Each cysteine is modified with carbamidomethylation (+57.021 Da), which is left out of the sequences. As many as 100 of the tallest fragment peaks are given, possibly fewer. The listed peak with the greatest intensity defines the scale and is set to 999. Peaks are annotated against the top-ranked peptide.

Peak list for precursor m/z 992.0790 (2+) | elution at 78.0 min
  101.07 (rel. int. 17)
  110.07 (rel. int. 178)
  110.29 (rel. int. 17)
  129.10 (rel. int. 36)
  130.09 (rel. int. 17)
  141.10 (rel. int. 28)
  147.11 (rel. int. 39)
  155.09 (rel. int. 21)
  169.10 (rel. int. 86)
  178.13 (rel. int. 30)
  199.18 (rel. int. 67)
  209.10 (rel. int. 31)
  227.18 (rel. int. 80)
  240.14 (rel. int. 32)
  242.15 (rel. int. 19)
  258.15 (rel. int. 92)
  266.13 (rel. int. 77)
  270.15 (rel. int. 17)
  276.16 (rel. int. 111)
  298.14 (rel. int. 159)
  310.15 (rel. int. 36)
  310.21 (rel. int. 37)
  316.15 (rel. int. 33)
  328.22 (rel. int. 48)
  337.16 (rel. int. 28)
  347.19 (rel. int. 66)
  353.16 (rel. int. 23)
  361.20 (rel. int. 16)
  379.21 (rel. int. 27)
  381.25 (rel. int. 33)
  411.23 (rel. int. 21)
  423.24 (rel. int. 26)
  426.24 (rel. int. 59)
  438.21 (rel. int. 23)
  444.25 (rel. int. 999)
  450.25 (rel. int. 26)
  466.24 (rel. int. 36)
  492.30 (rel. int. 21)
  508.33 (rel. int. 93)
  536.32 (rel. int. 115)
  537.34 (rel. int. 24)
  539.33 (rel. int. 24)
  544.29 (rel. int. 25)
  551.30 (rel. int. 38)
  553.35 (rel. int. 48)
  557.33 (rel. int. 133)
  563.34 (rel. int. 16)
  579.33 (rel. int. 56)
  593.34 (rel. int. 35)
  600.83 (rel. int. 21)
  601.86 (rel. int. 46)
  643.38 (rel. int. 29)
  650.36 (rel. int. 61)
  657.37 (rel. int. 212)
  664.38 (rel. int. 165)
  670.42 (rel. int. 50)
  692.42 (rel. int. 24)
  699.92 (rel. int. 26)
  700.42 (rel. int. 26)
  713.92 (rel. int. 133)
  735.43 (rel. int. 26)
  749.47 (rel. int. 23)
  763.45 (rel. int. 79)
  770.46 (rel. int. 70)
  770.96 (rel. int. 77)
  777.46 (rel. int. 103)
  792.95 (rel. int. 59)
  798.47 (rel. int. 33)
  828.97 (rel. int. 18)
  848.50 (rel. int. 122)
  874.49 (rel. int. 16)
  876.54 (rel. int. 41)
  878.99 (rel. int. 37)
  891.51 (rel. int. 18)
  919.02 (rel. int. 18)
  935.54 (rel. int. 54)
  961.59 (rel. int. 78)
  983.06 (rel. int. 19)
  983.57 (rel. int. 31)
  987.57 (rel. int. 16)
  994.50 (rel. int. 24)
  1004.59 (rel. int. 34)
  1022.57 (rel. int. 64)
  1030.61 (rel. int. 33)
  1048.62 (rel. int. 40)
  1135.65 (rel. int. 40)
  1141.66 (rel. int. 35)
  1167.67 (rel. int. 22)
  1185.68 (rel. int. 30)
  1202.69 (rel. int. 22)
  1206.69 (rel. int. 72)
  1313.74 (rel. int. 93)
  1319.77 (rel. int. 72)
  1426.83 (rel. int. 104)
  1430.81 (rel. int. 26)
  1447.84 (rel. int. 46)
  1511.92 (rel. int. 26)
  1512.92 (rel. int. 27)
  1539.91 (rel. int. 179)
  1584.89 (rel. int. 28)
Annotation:
101.07: immonium Q
110.07: immonium H
129.10: y1-H2O+
130.09: y1-NH3+
141.10: internal PA-CO
147.11: y1+
169.10: internal PA
199.18: a2+
209.10: internal AH
227.18: b2+
242.15: internal QL
258.15: y2-H2O+
266.13: internal HQ
276.16: y2+
298.14: internal PAE
310.15: internal TAH
310.21: b3-H2O+
328.22: b3+
337.16: internal AHQ
347.19: y3+
353.16: internal SHQ
379.21: internal HQL
381.25: b4-H2O+
411.23: internal LPAE
423.24: internal LTAH
426.24: y4-H2O+
444.25: y4+
450.25: internal AHQL
466.24: internal LSHQ
492.30: internal HQLL
508.33: a5+
536.32: b5+
539.33: y5-H2O+
557.33: y5+
593.34: b11++
657.37: b12++
664.38: b6+
670.42: y6+
713.92: b13++
749.47: a7+
770.46: b14++
770.96: b14++ iso1
777.46: b7+
792.95: y14++
798.47: y7+
848.50: b8+
878.99: y16++
919.02: b17++
935.54: y8+
961.59: b9+
983.06: p-H2O++
983.57: p-NH3++
1022.57: y9+
1030.61: b10-H2O+
1048.62: b10+
1135.65: y10+
1167.67: b11-H2O+
1185.68: b11+
1206.69: y11+
1313.74: b12+
1319.77: y12+
1426.83: b13+
1430.81: y13-NH3+
1447.84: y13+
1511.92: a14+
1512.92: a14+ iso1
1539.91: b14+
1584.89: y14+
What it could be:
1. ILTAHQLALSHQLLPAEK | secure
PTMs: none; Chemical formula: C90H151N25O25; Precursor mass error: +6.1 ppm; Bonds covered: 16 of 17; Species: Candida albicans; Measured neutral mass: 1982.143 Da; Order taken from the database: none

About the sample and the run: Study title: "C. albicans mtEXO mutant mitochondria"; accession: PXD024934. Sample species: Candida albicans. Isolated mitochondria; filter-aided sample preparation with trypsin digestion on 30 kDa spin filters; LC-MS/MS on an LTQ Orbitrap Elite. The sample: material: isolated mitochondria; extract: FASP trypsin digest. Enzyme used for proteolysis: trypsin. Instrument: LTQ Orbitrap Elite (fragmentation by HCD).